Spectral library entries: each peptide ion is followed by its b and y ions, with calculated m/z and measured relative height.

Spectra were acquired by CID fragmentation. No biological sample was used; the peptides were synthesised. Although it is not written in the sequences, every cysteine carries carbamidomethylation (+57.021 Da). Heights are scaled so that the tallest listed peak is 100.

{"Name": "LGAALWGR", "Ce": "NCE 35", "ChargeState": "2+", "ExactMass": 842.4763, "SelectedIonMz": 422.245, "msms": {"171.113": [30.6, "b2"], "175.119": [19.8, "y1"], "232.140": [29.3, "y2"], "242.150": [30.5, "b3"], "266.156": [2.4, "y4²⁺"], "301.674": [0.9, "y5²⁺"], "313.187": [70.8, "b4"], "337.193": [13.4, "y6²⁺"], "365.703": [1.5, "y7²⁺"], "418.220": [48.3, "y3"], "531.304": [100.0, "y4"], "602.341": [54.7, "y5"], "612.350": [20.6, "b6"], "669.372": [2.9, "b7"], "673.378": [50.5, "y6"], "730.399": [30.3, "y7"]}}

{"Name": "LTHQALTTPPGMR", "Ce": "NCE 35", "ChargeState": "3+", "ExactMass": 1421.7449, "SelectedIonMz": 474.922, "msms": {"175.119": [3.8, "y1"], "182.094": [0.1, "y3²⁺"], "215.139": [1.8, "b2"], "230.620": [2.8, "y4²⁺"], "276.150": [6.3, "b5²⁺"], "279.147": [100.0, "y5²⁺"], "306.159": [0.2, "y2"], "329.671": [20.6, "y6²⁺"], "332.692": [8.6, "b6²⁺"], "352.198": [2.8, "b3"], "363.181": [5.0, "y3"], "380.195": [4.1, "y7²⁺"], "383.216": [15.3, "b7²⁺"], "433.740": [47.9, "b8²⁺"], "436.737": [3.8, "y8²⁺"], "460.234": [62.0, "y4"], "480.257": [0.7, "b4"], "482.267": [1.0, "b9²⁺"], "536.284": [3.3, "y10²⁺"], "551.294": [4.4, "b5"], "557.286": [90.3, "y5"], "559.304": [5.4, "b11²⁺"], "624.824": [3.6, "b12²⁺"], "655.338": [3.7, "y12²⁺"], "658.334": [12.8, "y6"], "664.378": [10.9, "b6"], "759.382": [10.1, "y7"], "765.425": [9.3, "b7"], "866.473": [21.3, "b8"], "1060.579": [0.1, "b10"]}}

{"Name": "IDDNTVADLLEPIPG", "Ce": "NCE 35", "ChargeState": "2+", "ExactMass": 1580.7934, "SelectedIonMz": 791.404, "msms": {"229.118": [0.1, "b2"], "286.176": [2.2, "y3"], "383.229": [16.3, "y4"], "458.188": [0.8, "b4"], "512.271": [36.4, "y5"], "559.236": [2.1, "b5"], "625.356": [9.8, "y6"], "658.304": [29.3, "b6"], "729.341": [5.9, "b7"], "738.440": [24.4, "y7"], "844.368": [24.1, "b8"], "853.467": [11.7, "y8"], "924.504": [50.2, "y9"], "957.452": [11.9, "b9"], "1023.572": [4.6, "y10"], "1070.536": [64.2, "b10"], "1124.620": [1.3, "y11"], "1199.579": [42.2, "b11"], "1238.663": [0.3, "y12"], "1296.632": [1.0, "b12"], "1353.690": [0.2, "y13"], "1409.716": [100.0, "b13"]}}

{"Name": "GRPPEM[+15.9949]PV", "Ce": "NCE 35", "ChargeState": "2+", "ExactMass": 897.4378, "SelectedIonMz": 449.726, "msms": {"214.130": [21.4, "b2"], "215.139": [76.1, "y2"], "269.143": [0.1, "b5²⁺"], "311.183": [1.2, "b3"], "342.660": [7.3, "b6²⁺"], "362.174": [6.2, "y3"], "391.187": [11.6, "b7²⁺"], "421.215": [0.5, "y7²⁺"], "491.217": [0.2, "y4"], "537.278": [8.5, "b5"], "588.270": [0.3, "y5"], "684.313": [100.0, "b6"], "685.323": [72.6, "y6"], "781.366": [0.6, "b7"]}}

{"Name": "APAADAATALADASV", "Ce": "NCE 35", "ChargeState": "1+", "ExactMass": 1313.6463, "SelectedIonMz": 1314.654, "msms": {"391.182": [0.6, "y4"], "426.198": [7.1, "b5"], "462.219": [0.5, "y5"], "497.235": [11.1, "b6"], "568.273": [9.7, "b7"], "575.304": [0.8, "y6"], "646.341": [0.8, "y7"], "669.320": [15.7, "b8"], "740.357": [33.3, "b9"], "747.388": [5.5, "y8"], "818.425": [2.8, "y9"], "853.441": [73.6, "b10"], "889.463": [2.0, "y10"], "924.479": [48.1, "b11"], "1004.490": [0.9, "y11"], "1039.505": [100.0, "b12"], "1075.527": [2.8, "y12"], "1110.543": [96.6, "b13"], "1146.564": [0.7, "y13"], "1197.575": [60.1, "b14"], "1243.616": [2.0, "y14"]}}

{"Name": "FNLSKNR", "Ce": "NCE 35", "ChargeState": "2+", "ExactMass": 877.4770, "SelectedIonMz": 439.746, "msms": {"175.119": [32.9, "y1"], "252.648": [3.8, "y4²⁺"], "262.119": [88.6, "b2"], "289.162": [25.5, "y2"], "295.668": [20.6, "b5²⁺"], "309.190": [25.3, "y5²⁺"], "366.212": [63.0, "y6²⁺"], "375.203": [36.2, "b3"], "417.257": [98.8, "y3"], "462.235": [4.4, "b4"], "504.289": [88.8, "y4"], "590.330": [5.0, "b5"], "617.373": [100.0, "y5"], "704.373": [29.3, "b6"], "731.416": [15.2, "y6"]}}

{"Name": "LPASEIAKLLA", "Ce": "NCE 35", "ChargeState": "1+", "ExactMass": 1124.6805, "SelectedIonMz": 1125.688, "msms": {"316.223": [0.5, "y3"], "369.213": [1.1, "b4"], "444.318": [1.7, "y4"], "498.256": [7.3, "b5"], "515.355": [3.3, "y5"], "611.340": [3.8, "b6"], "628.439": [1.9, "y6"], "682.377": [9.0, "b7"], "757.482": [1.0, "y7"], "810.472": [25.2, "b8"], "844.514": [1.8, "y8"], "915.551": [1.8, "y9"], "923.556": [76.2, "b9"], "1036.640": [100.0, "b10"]}}

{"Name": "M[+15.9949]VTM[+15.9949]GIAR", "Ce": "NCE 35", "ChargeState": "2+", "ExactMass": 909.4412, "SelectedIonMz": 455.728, "msms": {"175.119": [5.8, "y1"], "246.156": [28.1, "y2"], "247.111": [33.4, "b2"], "282.152": [0.5, "y5²⁺"], "332.676": [3.9, "y6²⁺"], "348.159": [7.0, "b3"], "359.240": [2.2, "y3"], "382.210": [0.6, "y7²⁺"], "416.262": [16.4, "y4"], "495.194": [4.0, "b4"], "552.216": [1.5, "b5"], "563.297": [15.5, "y5"], "664.345": [100.0, "y6"], "665.300": [41.6, "b6"], "736.337": [6.0, "b7"], "763.413": [3.3, "y7"]}}

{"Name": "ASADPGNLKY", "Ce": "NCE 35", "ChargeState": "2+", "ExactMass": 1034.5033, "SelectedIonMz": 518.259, "msms": {"159.076": [6.8, "b2"], "182.081": [7.4, "y1"], "230.114": [1.8, "b3"], "297.666": [0.1, "y5²⁺"], "310.176": [18.0, "y2"], "345.140": [50.2, "b4"], "346.192": [11.6, "y6²⁺"], "423.260": [6.2, "y3"], "427.722": [2.4, "b9²⁺"], "439.224": [11.3, "y8²⁺"], "442.193": [1.1, "b5"], "482.740": [7.2, "y9²⁺"], "499.215": [0.9, "b6"], "537.303": [1.0, "y4"], "594.325": [2.3, "y5"], "613.258": [5.9, "b7"], "691.377": [100.0, "y6"], "726.342": [25.1, "b8"], "806.404": [17.7, "y7"], "854.437": [16.5, "b9"], "877.441": [19.4, "y8"], "964.473": [1.5, "y9"]}}

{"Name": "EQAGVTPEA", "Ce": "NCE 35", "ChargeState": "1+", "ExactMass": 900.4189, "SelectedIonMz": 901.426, "msms": {"258.108": [1.6, "b2"], "316.150": [25.1, "y3"], "329.146": [4.7, "b3"], "386.167": [0.9, "b4"], "417.198": [53.5, "y4"], "485.235": [9.4, "b5"], "516.266": [1.6, "y5"], "573.288": [6.7, "y6"], "586.283": [100.0, "b6"], "644.325": [27.4, "y7"], "683.336": [0.9, "b7"], "772.384": [0.7, "y8"], "812.378": [24.6, "b8"]}}

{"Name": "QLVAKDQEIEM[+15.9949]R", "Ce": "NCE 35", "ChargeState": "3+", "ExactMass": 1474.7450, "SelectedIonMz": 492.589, "msms": {"175.119": [1.9, "y1"], "226.102": [2.6, "y3²⁺"], "242.150": [7.6, "b2"], "282.644": [10.5, "y4²⁺"], "322.154": [12.9, "y2"], "328.192": [0.8, "b6²⁺"], "341.218": [2.8, "b3"], "347.165": [1.5, "y5²⁺"], "392.222": [0.3, "b7²⁺"], "411.195": [4.4, "y6²⁺"], "412.255": [40.4, "b4"], "451.197": [49.4, "y3"], "456.743": [3.5, "b8²⁺"], "468.708": [9.6, "y7²⁺"], "513.285": [2.5, "b9²⁺"], "532.756": [38.9, "y8²⁺"], "540.350": [0.7, "b5"], "564.281": [28.9, "y4"], "568.274": [100.0, "y9²⁺"], "577.806": [2.1, "b10²⁺"], "617.808": [84.6, "y10²⁺"], "655.377": [3.1, "b6"], "674.350": [3.1, "y11²⁺"], "693.324": [7.5, "y5"], "783.436": [0.1, "b7"], "821.382": [1.0, "y6"], "912.479": [0.2, "b8"], "936.409": [0.2, "y7"], "1025.563": [0.1, "b9"]}}

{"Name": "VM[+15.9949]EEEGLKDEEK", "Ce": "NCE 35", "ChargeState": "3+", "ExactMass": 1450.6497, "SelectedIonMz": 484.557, "msms": {"147.113": [2.1, "y1"], "203.103": [0.1, "y3²⁺"], "247.111": [16.6, "b2"], "276.155": [5.9, "y2"], "324.664": [1.3, "y5²⁺"], "376.154": [4.0, "b3"], "381.206": [0.9, "y6²⁺"], "405.198": [6.3, "y3"], "409.716": [17.4, "y7²⁺"], "474.238": [13.0, "y8²⁺"], "505.196": [4.7, "b4"], "520.225": [5.1, "y4"], "524.237": [8.5, "b9²⁺"], "538.759": [8.7, "y9²⁺"], "588.758": [8.2, "b10²⁺"], "603.280": [100.0, "y10²⁺"], "634.239": [2.9, "b5"], "648.320": [3.2, "y5"], "653.279": [5.9, "b11²⁺"], "676.798": [78.9, "y11²⁺"], "691.260": [1.1, "b6"], "761.404": [0.3, "y6"], "804.344": [3.7, "b7"], "818.425": [1.5, "y7"], "932.439": [0.6, "b8"], "947.468": [0.7, "y8"], "1047.466": [0.5, "b9"], "1076.511": [0.4, "y9"], "1176.509": [0.5, "b10"]}}

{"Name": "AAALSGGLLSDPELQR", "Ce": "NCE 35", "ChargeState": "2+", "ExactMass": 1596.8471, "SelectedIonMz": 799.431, "msms": {"303.178": [3.2, "y2"], "327.203": [2.2, "b4"], "414.235": [2.9, "b5"], "416.262": [4.6, "y3"], "471.256": [2.2, "b6"], "479.254": [0.3, "y8²⁺"], "528.278": [5.8, "b7"], "535.796": [0.2, "y9²⁺"], "545.304": [1.2, "y4"], "592.817": [0.3, "y11²⁺"], "636.333": [2.8, "y12²⁺"], "641.362": [28.2, "b8"], "642.357": [79.6, "y5"], "692.875": [9.8, "y13²⁺"], "728.394": [9.2, "y14²⁺"], "754.446": [46.0, "b9"], "757.384": [57.6, "y6"], "763.912": [0.4, "y15²⁺"], "841.478": [22.2, "b10"], "844.416": [100.0, "y7"], "956.505": [33.8, "b11"], "957.500": [77.1, "y8"], "1053.557": [0.7, "b12"], "1070.584": [9.5, "y9"], "1127.605": [13.2, "y10"], "1182.600": [3.4, "b13"], "1184.627": [21.6, "y11"], "1271.659": [20.4, "y12"], "1295.684": [4.8, "b14"], "1384.743": [0.7, "y13"], "1423.743": [5.2, "b15"], "1455.780": [0.1, "y14"]}}

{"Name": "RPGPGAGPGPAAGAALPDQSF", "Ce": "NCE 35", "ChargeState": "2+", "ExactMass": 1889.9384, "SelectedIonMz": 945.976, "msms": {"311.183": [0.2, "b3"], "381.177": [1.5, "y3"], "408.235": [0.1, "b4"], "458.243": [0.1, "b11²⁺"], "465.257": [0.4, "b5"], "493.762": [0.3, "b12²⁺"], "496.204": [0.5, "y4"], "522.273": [0.3, "b13²⁺"], "536.294": [2.3, "b6"], "557.791": [1.0, "b14²⁺"], "593.257": [54.8, "y5"], "593.310": [54.8, "b15²⁺"], "593.315": [54.8, "b7"], "649.852": [8.3, "b16²⁺"], "690.368": [0.4, "b8"], "698.378": [1.7, "b17²⁺"], "706.341": [13.0, "y6"], "747.390": [2.6, "b9"], "755.892": [1.9, "b18²⁺"], "777.378": [2.3, "y7"], "819.921": [11.5, "b19²⁺"], "844.442": [0.3, "b10"], "848.415": [1.0, "y8"], "863.437": [15.6, "b20²⁺"], "905.436": [3.5, "y9"], "915.480": [4.9, "b11"], "976.473": [1.7, "y10"], "986.517": [9.0, "b12"], "1043.538": [2.7, "b13"], "1047.510": [0.1, "y11"], "1114.575": [10.7, "b14"], "1144.563": [1.9, "y12"], "1185.612": [18.1, "b15"], "1201.585": [0.4, "y13"], "1298.638": [100.0, "y14"], "1298.696": [100.0, "b16"], "1355.659": [3.4, "y15"], "1395.749": [0.1, "b17"], "1426.696": [0.3, "y16"], "1483.718": [0.2, "y17"], "1510.776": [3.2, "b18"], "1580.770": [0.6, "y18"], "1637.792": [8.9, "y19"], "1638.835": [5.6, "b19"], "1734.845": [0.1, "y20"]}}